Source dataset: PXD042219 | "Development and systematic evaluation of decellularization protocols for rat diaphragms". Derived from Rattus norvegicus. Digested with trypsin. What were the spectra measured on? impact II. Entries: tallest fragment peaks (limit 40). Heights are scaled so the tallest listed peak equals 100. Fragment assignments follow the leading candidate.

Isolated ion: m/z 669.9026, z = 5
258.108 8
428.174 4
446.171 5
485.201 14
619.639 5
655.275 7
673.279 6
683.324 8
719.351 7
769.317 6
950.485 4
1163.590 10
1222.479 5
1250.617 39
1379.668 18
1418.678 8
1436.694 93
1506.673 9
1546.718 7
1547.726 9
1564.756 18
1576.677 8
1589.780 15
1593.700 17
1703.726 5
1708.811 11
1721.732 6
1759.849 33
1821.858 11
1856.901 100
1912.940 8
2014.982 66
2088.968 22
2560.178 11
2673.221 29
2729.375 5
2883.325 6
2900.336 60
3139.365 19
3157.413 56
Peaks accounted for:
950.485: y_10
1163.590: y_12 +GR
1250.617: y_13 +S
1379.668: y_14 +E
1436.694: y_15 +G
1564.756: y_16 +Q
1708.811: y_18 +GS
1821.858: y_19 +P(ox)
2088.968: y_22 +P(ox)GP
2560.178: y_27
2673.221: y_28 +P(ox)
2900.336: y_31 +P(ox)GG
446.171: b_5
1418.678: y_15-H2O
1546.718: y_16-H2O
1547.726: y_16-NH3
2883.325: y_31-NH3
258.108: int(GSP(ox))
Candidate: GM(ox)PGSP(ox)GGP(ox)GNDGKP(ox)GPP(ox)GSQGESGRP(ox)GPP(ox)GPSGPR
Confidence: unlikely, 15%
Competing matches: GMP(ox)GSP(ox)GGP(ox)GNDGKP(ox)GPP(ox)GSQGESGRP(ox)GP(ox)PGPSGPR [unlikely, 15%]
Observed mass: 3344.477 Da